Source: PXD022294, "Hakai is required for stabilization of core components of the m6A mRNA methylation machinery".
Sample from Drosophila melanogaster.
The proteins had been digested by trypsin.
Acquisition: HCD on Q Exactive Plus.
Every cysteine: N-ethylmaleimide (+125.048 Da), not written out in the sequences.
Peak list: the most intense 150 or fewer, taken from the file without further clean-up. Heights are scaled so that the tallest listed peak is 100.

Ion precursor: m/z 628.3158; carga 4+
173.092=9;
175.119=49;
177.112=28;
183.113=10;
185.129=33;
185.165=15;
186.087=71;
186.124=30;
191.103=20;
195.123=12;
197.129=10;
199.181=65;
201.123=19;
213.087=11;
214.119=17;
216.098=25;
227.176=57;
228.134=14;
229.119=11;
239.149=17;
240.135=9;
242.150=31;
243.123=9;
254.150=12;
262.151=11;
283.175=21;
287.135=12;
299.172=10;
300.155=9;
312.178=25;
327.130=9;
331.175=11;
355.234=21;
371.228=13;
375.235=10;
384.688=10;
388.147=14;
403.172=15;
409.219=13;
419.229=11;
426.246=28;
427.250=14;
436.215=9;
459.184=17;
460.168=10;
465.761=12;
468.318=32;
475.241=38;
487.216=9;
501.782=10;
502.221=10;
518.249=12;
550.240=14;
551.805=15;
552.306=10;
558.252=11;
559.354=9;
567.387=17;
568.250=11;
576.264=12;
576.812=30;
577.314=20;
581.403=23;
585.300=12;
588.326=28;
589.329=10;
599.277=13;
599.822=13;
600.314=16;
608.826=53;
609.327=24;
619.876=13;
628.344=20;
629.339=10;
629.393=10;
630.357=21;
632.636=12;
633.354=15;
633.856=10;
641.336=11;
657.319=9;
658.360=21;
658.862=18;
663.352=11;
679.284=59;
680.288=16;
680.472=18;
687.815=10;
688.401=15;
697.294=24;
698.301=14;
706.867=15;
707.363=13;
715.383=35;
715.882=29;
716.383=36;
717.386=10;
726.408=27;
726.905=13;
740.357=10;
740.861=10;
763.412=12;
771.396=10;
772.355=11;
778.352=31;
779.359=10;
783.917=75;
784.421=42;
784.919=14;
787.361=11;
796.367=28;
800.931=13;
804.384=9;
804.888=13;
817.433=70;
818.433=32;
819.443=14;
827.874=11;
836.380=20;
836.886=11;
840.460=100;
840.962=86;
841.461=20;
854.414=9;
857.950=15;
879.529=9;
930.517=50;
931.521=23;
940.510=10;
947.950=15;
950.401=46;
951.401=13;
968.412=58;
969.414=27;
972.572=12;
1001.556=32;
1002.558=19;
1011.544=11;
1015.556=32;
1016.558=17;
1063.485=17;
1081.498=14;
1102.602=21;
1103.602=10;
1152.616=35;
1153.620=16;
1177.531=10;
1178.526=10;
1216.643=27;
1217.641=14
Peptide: EGPHFEVN(+0.98)GLNVNTALTQLYHR
Reliability: high, 85%
Modified residues: deamidation on N8
Intensity explained: 40%
Cleavages seen: 16 of 21
Precursor neutral mass: 2509.234 Da
Fragment matches:
175.119  y1
312.178  y2
475.241  y3
588.326  y4
716.383  y5
817.433  y6
409.219  y6++
930.517  y7
465.761  y7++
1001.556  y8
1102.602  y9
551.805  y9++
1216.643  y10
608.826  y10++
658.360  y11++
715.383  y12++
857.950  y15++
568.250  b5
697.294  b6
796.367  b7
968.412  b9
1081.498  b10
599.822  y10-H2O++
600.314  y10-NH3++
706.867  y12-NH3++
763.412  y13-NH3++
403.172  b4-H2O
550.240  b5-H2O
679.284  b6-H2O
778.352  b7-H2O
950.401  b9-H2O
1063.485  b10-H2O
1177.531  b11-H2O
287.135  internal NTA
552.306  y9++ isotope
589.329  y4 isotope
609.327  y10++ isotope
658.862  y11++ isotope
680.288  b6-H2O isotope
698.301  b6 isotope
707.363  y12-NH3++ isotope
715.882  y12++ isotope
717.386  y5 isotope
779.359  b7-H2O isotope
818.433  y6 isotope
819.443  y6 2nd isotope
931.521  y7 isotope
951.401  b9-H2O isotope
969.414  b9 isotope
1002.558  y8 isotope
1103.602  y9 isotope
1178.526  b11-H2O isotope
1217.641  y10 isotope